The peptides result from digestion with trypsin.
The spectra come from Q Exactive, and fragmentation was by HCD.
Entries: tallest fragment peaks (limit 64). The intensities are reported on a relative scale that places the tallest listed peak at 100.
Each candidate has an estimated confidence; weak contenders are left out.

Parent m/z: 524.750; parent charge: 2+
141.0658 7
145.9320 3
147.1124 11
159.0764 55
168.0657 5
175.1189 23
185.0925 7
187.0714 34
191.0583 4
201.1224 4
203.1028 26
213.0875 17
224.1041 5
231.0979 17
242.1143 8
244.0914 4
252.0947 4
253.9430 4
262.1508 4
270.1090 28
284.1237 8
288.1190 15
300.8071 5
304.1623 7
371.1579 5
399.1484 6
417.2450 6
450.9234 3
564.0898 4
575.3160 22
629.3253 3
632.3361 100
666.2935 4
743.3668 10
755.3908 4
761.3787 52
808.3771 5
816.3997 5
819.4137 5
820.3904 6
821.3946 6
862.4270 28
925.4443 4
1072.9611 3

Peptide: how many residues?
Peptide length = 10 residues.

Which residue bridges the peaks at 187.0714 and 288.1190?
The peaks are 101.0476 apart, matching threonine (T) with residue mass 101.0477.

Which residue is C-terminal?
That is arginine (R).

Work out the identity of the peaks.
159.0764 (a2); 175.1189 (y1); 187.0714 (b2); 203.1028 (TE-28 internal); 213.0875 (TE-18 internal); 231.0979 (TE internal); 244.0914 (EGG internal); 270.1090 (b3-18); 288.1190 (b3); 304.1623 (y2); 399.1484 (b4-18); 417.2450 (y3); 575.3160 (y5); 632.3361 (y6); 743.3668 (y7-18); 761.3787 (y7); 862.4270 (y8)

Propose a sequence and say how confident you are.
DATEGGTLER
Assignment confidence: near certain

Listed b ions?
b2 and b3.

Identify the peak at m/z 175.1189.
The peak at m/z 175.1189 is y1: the last residue (R), charge 1+.

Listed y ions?
y1, y2, y3, y5, y6, y7 and y8.